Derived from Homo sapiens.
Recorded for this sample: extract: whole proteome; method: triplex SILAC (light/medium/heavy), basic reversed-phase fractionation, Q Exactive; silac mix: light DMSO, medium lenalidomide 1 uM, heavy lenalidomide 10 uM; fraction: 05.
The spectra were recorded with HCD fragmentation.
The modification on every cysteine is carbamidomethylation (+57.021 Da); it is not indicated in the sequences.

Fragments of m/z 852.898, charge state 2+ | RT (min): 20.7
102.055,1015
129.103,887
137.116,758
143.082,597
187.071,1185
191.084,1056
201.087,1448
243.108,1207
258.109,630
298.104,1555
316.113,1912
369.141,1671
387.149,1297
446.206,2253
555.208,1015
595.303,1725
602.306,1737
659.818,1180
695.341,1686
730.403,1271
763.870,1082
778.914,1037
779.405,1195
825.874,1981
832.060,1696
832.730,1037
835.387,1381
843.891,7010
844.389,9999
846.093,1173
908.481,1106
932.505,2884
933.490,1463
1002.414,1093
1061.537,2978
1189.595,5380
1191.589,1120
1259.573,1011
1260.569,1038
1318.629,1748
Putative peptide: EGEAEGAETTKRPAVC [secure, 99%]
PTMs: only the fixed ones; Formula: C68H113N21O28S; Theoretical neutral mass: 1703.7785 Da; Explained intensity: 74%; Backbone bonds with an ion: 10 of 15; Taxon: Homo sapiens; Neutral mass: 1703.781 Da; Order taken from the database: E1-G2, G6-A7, P13-V15
Peaks accounted for: 102.06 is a1, 187.07 is b2, 201.09 is EA internal, 258.11 is GEA internal, 298.10 is b3-H2O, 316.11 is b3, 369.14 is b4-H2O, 387.15 is b4, 446.21 is y4, 555.21 is b6-H2O, 595.30 is y11++, 602.31 is y5, 659.82 is y12++, 695.34 is y13++, 730.40 is y6, 763.87 is b15++, 843.89 is precursor-H2O++, 844.39 is precursor-NH3++, 932.51 is y8, 1061.54 is y9, 1189.60 is y11, 1259.57 is b12, 1260.57 is b12 13C, 1318.63 is y12